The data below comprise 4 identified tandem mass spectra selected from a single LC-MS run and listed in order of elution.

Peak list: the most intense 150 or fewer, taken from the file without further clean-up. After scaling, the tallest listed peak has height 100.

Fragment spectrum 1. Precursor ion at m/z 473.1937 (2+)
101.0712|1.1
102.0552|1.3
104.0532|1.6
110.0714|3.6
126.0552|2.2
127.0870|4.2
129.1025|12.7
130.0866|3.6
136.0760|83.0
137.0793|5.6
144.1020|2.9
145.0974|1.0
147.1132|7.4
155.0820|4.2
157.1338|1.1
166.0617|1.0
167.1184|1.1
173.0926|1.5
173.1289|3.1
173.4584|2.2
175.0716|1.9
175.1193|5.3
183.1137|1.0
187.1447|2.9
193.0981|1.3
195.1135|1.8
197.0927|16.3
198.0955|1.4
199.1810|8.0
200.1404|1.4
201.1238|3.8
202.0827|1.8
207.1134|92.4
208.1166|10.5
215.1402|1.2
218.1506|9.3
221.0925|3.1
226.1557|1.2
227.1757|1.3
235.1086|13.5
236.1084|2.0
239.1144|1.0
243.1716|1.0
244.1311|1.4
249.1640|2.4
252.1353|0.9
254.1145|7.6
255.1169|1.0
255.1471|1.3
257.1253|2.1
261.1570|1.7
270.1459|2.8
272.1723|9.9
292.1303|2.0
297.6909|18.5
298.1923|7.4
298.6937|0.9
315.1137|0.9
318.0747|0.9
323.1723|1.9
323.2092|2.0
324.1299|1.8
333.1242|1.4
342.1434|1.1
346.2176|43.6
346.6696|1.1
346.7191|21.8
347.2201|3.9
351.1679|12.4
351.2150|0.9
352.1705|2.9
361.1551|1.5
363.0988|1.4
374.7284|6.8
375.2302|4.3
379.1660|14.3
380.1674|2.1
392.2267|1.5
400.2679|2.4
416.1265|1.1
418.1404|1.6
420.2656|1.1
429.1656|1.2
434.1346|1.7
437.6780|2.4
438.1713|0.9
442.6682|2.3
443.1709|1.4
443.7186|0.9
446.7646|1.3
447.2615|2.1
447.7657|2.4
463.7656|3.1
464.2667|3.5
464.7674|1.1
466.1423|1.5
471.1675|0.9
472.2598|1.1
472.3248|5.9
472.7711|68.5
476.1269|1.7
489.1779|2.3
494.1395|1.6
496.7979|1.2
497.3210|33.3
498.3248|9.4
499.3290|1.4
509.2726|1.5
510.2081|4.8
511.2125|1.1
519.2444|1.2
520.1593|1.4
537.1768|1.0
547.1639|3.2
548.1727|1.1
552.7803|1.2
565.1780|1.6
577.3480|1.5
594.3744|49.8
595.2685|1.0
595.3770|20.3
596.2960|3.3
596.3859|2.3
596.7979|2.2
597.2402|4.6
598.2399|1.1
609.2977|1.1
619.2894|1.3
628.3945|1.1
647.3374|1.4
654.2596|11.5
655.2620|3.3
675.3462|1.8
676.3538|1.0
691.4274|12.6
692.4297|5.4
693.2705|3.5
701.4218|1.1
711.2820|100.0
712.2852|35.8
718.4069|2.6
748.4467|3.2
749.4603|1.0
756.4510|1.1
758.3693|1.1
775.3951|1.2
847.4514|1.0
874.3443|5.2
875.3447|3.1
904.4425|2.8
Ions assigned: [(147.11, "y(1) +K"), (218.15, "y(2) +A"), (379.17, "y(3) +C[+58.0055]"), (510.21, "y(4) +M"), (597.24, "y(5) +S"), (654.26, "y(6) +G"), (711.28, "y(7) +G"), (874.34, "y(8) +Y"), (437.68, "y(8)++"), (235.11, "b(2) +AY"), (292.13, "b(3) +G"), (129.10, "y(1)-H2O"), (130.09, "y(1)-NH3"), (200.14, "y(2)-H2O"), (201.12, "y(2)-NH3"), (361.16, "y(3)-H2O"), (693.27, "y(7)-H2O"), (429.17, "y(8)-NH3++"), (207.11, "a(2)"), (193.10, "YG-CO internal"), (202.08, "GGS internal"), (221.09, "YG internal"), (333.12, "GGSM internal"), (104.05, "imm M"), (136.08, "imm Y"), (137.08, "imm Y 13C"), (208.12, "a(2) 13C"), (236.11, "b(2) 13C"), (380.17, "y(3) 13C"), (511.21, "y(4) 13C"), (598.24, "y(5) 13C"), (655.26, "y(6) 13C"), (712.29, "y(7) 13C"), (875.34, "y(8) 13C")]
Putative peptide: AYGGSMC[+58.0055]AK (prob. 90%)
Observed mass: 944.373 Da

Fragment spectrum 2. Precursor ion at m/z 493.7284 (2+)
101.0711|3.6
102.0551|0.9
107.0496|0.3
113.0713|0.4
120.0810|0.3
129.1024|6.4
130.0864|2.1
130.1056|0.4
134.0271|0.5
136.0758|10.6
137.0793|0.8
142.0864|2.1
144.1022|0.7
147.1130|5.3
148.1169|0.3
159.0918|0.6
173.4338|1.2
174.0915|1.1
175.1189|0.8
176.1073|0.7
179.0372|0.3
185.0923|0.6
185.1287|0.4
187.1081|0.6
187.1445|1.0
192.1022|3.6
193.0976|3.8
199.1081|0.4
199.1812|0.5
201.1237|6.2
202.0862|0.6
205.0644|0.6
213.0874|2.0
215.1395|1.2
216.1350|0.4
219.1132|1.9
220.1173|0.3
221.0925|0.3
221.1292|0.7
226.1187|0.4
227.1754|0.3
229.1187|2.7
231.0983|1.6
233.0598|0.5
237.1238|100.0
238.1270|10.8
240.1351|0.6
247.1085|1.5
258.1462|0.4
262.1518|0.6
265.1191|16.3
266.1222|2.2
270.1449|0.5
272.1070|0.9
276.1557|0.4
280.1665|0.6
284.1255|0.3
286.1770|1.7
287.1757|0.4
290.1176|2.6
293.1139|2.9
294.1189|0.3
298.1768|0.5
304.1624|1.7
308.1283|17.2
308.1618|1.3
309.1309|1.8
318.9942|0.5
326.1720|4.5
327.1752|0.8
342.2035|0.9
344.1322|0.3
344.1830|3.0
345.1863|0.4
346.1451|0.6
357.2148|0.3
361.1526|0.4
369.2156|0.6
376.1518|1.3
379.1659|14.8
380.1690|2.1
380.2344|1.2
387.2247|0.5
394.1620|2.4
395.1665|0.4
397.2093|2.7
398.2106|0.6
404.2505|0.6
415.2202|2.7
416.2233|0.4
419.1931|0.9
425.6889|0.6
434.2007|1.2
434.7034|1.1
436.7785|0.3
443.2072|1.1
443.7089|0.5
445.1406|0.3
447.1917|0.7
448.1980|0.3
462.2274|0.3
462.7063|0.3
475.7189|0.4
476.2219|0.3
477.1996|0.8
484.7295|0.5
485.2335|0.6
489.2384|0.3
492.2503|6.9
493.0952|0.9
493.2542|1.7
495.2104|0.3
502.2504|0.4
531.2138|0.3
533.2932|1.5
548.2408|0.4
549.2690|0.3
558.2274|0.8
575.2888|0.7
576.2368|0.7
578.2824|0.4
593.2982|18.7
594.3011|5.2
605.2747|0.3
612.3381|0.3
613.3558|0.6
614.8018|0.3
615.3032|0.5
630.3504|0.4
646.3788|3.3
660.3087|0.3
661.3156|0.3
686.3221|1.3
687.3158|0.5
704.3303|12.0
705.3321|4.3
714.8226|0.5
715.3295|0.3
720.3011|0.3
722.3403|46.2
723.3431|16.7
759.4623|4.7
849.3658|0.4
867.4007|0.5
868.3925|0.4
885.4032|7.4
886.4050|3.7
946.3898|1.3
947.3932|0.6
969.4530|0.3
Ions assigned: [(147.11, "y(1) +K"), (308.13, "y(2) +C[+58.0055]"), (379.17, "y(3) +A"), (593.30, "y(5) +TL"), (722.34, "y(6) +E"), (885.40, "y(7) +Y"), (443.21, "y(7)++"), (265.12, "b(2) +TY"), (394.16, "b(3) +E"), (129.10, "y(1)-H2O"), (130.09, "y(1)-NH3"), (290.12, "y(2)-H2O"), (361.15, "y(3)-H2O"), (575.29, "y(5)-H2O"), (704.33, "y(6)-H2O"), (867.40, "y(7)-H2O"), (434.20, "y(7)-H2O++"), (247.11, "b(2)-H2O"), (376.15, "b(3)-H2O"), (477.20, "b(4)-H2O"), (661.32, "b(6)-H2O"), (237.12, "a(2)"), (484.73, "prec-H2O++"), (185.13, "LA internal"), (187.14, "TL-CO internal"), (205.06, "AC[+58.0055]-CO internal"), (213.09, "ET-H2O internal"), (215.14, "TL internal"), (231.10, "ET internal"), (233.06, "AC[+58.0055] internal"), (286.18, "TLA internal"), (293.11, "YE internal"), (326.17, "ETL-H2O internal"), (344.18, "ETL internal"), (346.15, "LAC[+58.0055] internal"), (415.22, "ETLA internal"), (447.19, "TLAC[+58.0055] internal"), (102.06, "imm E"), (136.08, "imm Y"), (130.11, "y(1)-H2O 13C"), (137.08, "imm Y 13C"), (148.12, "y(1) 13C"), (238.13, "a(2) 13C"), (266.12, "b(2) 13C"), (287.18, "TLA internal 13C"), (294.12, "YE internal 13C"), (309.13, "y(2) 13C"), (327.18, "ETL-H2O internal 13C"), (345.19, "ETL internal 13C"), (380.17, "y(3) 13C"), (395.17, "b(3) 13C"), (416.22, "ETLA internal 13C"), (434.70, "y(7)-H2O++ 13C"), (443.71, "y(7)++ 13C"), (448.20, "TLAC[+58.0055] internal 13C"), (594.30, "y(5) 13C"), (705.33, "y(6)-H2O 13C"), (723.34, "y(6) 13C"), (868.39, "y(7)-H2O 13C"), (886.41, "y(7) 13C")]
Putative peptide: TYETLAC[+58.0055]K (prob. 90%)
Observed mass: 985.442 Da

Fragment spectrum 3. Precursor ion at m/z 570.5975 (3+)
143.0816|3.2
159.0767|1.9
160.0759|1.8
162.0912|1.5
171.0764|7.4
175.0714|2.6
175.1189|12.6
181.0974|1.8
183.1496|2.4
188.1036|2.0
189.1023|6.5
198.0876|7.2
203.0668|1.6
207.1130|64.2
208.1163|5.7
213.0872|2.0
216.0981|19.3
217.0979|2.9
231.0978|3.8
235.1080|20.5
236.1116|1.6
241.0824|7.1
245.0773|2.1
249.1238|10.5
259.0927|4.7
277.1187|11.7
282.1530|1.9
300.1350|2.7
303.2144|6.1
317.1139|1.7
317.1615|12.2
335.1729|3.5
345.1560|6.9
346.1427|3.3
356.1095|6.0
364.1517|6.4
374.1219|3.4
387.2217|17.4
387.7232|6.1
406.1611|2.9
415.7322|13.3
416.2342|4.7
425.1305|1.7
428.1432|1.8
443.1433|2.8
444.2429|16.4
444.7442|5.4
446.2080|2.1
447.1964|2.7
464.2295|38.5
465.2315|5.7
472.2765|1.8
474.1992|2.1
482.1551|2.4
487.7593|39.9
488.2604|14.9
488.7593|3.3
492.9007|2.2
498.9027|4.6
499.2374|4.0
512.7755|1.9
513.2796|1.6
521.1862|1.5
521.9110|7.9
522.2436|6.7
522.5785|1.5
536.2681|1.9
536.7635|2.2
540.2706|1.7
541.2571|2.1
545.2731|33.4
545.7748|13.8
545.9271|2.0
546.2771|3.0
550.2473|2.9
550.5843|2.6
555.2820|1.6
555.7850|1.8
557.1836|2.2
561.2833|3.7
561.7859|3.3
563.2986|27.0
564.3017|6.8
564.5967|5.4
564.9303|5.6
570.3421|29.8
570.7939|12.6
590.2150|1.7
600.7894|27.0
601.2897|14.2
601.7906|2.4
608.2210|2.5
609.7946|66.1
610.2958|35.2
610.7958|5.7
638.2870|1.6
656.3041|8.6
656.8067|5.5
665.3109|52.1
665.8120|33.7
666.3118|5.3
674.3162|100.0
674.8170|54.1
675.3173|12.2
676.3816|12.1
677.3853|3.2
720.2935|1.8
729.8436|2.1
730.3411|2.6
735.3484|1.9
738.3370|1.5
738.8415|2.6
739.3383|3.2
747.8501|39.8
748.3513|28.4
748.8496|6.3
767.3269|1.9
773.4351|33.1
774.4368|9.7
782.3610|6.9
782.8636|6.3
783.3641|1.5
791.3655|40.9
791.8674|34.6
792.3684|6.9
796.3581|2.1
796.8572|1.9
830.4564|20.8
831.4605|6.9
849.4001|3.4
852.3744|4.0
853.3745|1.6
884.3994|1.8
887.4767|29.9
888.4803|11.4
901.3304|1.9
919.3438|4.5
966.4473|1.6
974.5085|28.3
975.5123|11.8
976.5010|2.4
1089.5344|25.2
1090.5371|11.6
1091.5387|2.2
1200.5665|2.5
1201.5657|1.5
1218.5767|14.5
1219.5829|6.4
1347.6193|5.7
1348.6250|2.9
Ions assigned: [(175.12, "y(1) +R"), (303.21, "y(2) +K"), (464.23, "y(3) +C[+58.0055]"), (563.30, "y(4) +V"), (282.15, "y(4)++"), (676.38, "y(5) +L"), (773.44, "y(6) +P"), (387.22, "y(6)++"), (830.46, "y(7) +G"), (415.73, "y(7)++"), (887.48, "y(8) +G"), (444.24, "y(8)++"), (974.51, "y(9) +S"), (487.76, "y(9)++"), (1089.53, "y(10) +D"), (545.27, "y(10)++"), (1218.58, "y(11) +E"), (609.79, "y(11)++"), (1347.62, "y(12) +E"), (674.32, "y(12)++"), (747.85, "y(13)++ +F"), (498.90, "y(13)+++"), (791.37, "y(14)++ +S"), (216.10, "b(3) +GAS"), (536.27, "y(10)-H2O++"), (536.76, "y(10)-NH3++"), (1200.57, "y(11)-H2O"), (600.79, "y(11)-H2O++"), (665.31, "y(12)-H2O++"), (738.84, "y(13)-H2O++"), (739.34, "y(13)-NH3++"), (782.36, "y(14)-H2O++"), (198.09, "b(3)-H2O"), (345.16, "b(4)-H2O"), (474.20, "b(5)-H2O"), (919.34, "b(10)-H2O"), (188.10, "a(3)"), (564.60, "prec-H2O+++"), (159.08, "AS internal"), (175.07, "DS-CO internal"), (203.07, "DS internal"), (207.11, "SF-CO internal"), (217.10, "SF-H2O internal"), (231.10, "EE-CO internal"), (235.11, "SF internal"), (241.08, "EE-H2O internal"), (245.08, "ED internal"), (249.12, "FE-CO internal"), (259.09, "EE internal"), (277.12, "FE internal"), (317.11, "DSGG internal"), (346.14, "SFE-H2O internal"), (356.11, "EED-H2O internal"), (364.15, "SFE internal"), (374.12, "EED internal"), (406.16, "FEE internal"), (521.19, "FEED internal"), (208.12, "SF-CO internal 13C"), (236.11, "SF internal 13C"), (387.72, "y(6)++ 13C"), (416.23, "y(7)++ 13C"), (444.74, "y(8)++ 13C"), (465.23, "y(3) 13C"), (488.26, "y(9)++ 13C"), (488.76, "y(9)++ 13C2"), (499.24, "y(13)+++ 13C"), (545.77, "y(10)++ 13C"), (546.28, "y(10)++ 13C2"), (564.30, "y(4) 13C"), (564.93, "prec-H2O+++ 13C"), (601.29, "y(11)-H2O++ 13C"), (601.79, "y(11)-H2O++ 13C2"), (610.30, "y(11)++ 13C"), (610.80, "y(11)++ 13C2"), (665.81, "y(12)-H2O++ 13C"), (666.31, "y(12)-H2O++ 13C2"), (674.82, "y(12)++ 13C"), (675.32, "y(12)++ 13C2"), (677.39, "y(5) 13C"), (748.35, "y(13)++ 13C"), (748.85, "y(13)++ 13C2"), (774.44, "y(6) 13C"), (782.86, "y(14)-H2O++ 13C"), (783.36, "y(14)-H2O++ 13C2"), (791.87, "y(14)++ 13C"), (792.37, "y(14)++ 13C2"), (831.46, "y(7) 13C"), (888.48, "y(8) 13C"), (975.51, "y(9) 13C"), (976.50, "y(9) 13C2"), (1090.54, "y(10) 13C"), (1091.54, "y(10) 13C2"), (1201.57, "y(11)-H2O 13C"), (1219.58, "y(11) 13C"), (1348.63, "y(12) 13C")]
Putative peptide: GASFEEDSGGPLVC[+58.0055]KR (prob. 90%)
Observed mass: 1708.771 Da

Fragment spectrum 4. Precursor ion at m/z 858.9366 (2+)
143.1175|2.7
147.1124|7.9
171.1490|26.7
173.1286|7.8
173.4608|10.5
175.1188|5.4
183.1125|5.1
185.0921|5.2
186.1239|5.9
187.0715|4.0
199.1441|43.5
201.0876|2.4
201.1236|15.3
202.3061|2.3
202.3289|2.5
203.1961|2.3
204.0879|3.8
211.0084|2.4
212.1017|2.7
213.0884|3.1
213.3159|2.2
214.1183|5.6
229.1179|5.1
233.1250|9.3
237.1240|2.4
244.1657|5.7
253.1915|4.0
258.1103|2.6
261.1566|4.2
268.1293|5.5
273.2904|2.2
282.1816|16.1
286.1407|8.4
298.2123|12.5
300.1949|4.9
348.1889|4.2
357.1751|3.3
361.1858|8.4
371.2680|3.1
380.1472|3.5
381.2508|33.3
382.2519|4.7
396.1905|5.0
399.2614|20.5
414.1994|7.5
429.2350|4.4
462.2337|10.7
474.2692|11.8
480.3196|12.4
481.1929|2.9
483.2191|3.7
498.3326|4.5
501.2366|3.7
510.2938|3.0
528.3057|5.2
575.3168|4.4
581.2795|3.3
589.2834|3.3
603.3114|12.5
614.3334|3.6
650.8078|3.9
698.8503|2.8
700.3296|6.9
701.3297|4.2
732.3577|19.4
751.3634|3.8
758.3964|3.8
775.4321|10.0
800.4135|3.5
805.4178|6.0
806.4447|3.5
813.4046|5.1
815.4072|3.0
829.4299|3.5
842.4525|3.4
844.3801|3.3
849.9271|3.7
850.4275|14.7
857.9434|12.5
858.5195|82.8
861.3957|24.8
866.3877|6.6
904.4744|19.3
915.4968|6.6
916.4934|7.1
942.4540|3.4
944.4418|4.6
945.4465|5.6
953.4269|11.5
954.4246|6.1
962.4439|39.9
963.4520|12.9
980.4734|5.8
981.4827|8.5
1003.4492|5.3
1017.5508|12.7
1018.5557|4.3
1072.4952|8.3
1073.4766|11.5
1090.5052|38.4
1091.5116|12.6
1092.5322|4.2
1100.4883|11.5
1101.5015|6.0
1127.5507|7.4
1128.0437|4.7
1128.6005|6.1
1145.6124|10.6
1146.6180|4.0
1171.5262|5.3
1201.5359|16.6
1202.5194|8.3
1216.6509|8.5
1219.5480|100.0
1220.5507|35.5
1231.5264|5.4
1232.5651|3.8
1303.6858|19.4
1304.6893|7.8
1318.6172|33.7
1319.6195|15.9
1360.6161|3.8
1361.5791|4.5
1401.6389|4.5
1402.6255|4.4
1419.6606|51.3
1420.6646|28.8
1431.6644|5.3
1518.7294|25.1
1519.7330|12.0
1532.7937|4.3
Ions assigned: [(147.11, "y(1) +K"), (261.16, "y(2) +N"), (348.19, "y(3) +S"), (462.23, "y(4) +N"), (575.32, "y(5) +L"), (775.43, "y(7) +SL"), (904.47, "y(8) +E"), (1017.55, "y(9) +I"), (1145.61, "y(10) +Q"), (1216.65, "y(11) +A"), (1303.69, "y(12) +S"), (1532.79, "y(14) +TQ"), (185.09, "b(2) +PS"), (286.14, "b(3) +T"), (414.20, "b(4) +Q"), (501.24, "b(5) +S"), (700.33, "b(7) +AQ"), (813.40, "b(8) +I"), (942.45, "b(9) +E"), (758.40, "y(7)-NH3"), (1128.60, "y(10)-NH3"), (268.13, "b(3)-H2O"), (396.19, "b(4)-H2O"), (483.22, "b(5)-H2O"), (849.93, "prec-H2O++"), (850.43, "prec-NH3++"), (701.33, "b(7) 13C"), (1018.56, "y(9) 13C"), (1146.62, "y(10) 13C"), (1304.69, "y(12) 13C")]
Putative peptide: PSTQSAQIESLLNSNK (prob. 90%); or SPITVEWRAQSESAR (prob. 5%)
The fragments do not clearly separate these candidates.
Intensity explained: 16%
Observed mass: 1715.859 Da
Probably mixed in: GEVAEMFSYEESNPK/2 at m/z 858.88, with b(2) 187.07, y(2) 244.17, b(4) 357.18, y(7) 866.39, y(8) 953.43, y(9) 1100.49, y(10) 1231.53

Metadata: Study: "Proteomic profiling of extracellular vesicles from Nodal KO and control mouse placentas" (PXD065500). The sample derives from Mus musculus. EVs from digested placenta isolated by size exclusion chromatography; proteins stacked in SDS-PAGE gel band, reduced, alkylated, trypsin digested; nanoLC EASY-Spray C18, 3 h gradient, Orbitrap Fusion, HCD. Recorded for this sample: material: placental extracellular vesicles; time: embryonic day 10.5; extract: size exclusion chromatography EVs, gel band. Proteins were subjected to digestion with trypsin. The measurements were made on Orbitrap Fusion.